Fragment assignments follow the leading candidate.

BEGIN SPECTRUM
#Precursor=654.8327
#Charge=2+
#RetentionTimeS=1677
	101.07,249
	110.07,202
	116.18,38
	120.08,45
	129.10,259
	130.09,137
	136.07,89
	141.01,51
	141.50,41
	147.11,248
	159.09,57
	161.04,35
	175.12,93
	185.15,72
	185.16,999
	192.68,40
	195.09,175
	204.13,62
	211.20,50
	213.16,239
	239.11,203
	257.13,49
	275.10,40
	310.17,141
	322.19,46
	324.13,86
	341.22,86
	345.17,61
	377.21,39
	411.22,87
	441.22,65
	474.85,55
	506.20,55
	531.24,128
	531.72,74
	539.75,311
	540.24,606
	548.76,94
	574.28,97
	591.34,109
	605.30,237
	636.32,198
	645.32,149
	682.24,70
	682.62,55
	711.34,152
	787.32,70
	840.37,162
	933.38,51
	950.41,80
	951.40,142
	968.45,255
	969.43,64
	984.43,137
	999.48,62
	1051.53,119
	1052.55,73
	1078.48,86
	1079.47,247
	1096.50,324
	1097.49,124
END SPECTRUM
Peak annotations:
  185.16 a2+
  540.24 y8-NH3++
  1096.50 y8+
  539.75 y8-H2O++
  129.10 y1-H2O+
  968.45 y7+
  101.07 Q immonium
  147.11 y1+
  1079.47 y8-NH3+
  213.16 b2+
  605.30 y9++
  110.07 H immonium
  840.37 y6+
  711.34 y5+
  310.17 y2+
  130.09 y1-NH3+
  574.28 y4+
  548.76 y8++
  136.07 Y immonium
  411.22 y3+
  1078.48 y8-H2O+
  341.22 b3+
  441.22 b7-NH3++
  999.48 b8+
  257.13 int(QQ)
What it could be:
1) VIQQEHYTYK	very strong, 99%
Modified residues: none; Matched intensity: 65%; Bonds covered: 9 of 9; Neutral mass: 1307.651 Da

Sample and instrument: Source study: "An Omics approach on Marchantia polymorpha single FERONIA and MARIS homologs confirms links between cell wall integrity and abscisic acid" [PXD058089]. Derived from Marchantia polymorpha. The sample: run type: fraction series; material: thallus with rhizoids; pooled conditions: Tak-1, Tak-2, Mpfer-1, Mpmri-1; extract: strong cation exchange fractionation; fraction: SCX fraction 8. Digestion enzyme: trypsin. Measured on Q Exactive Plus (HCD).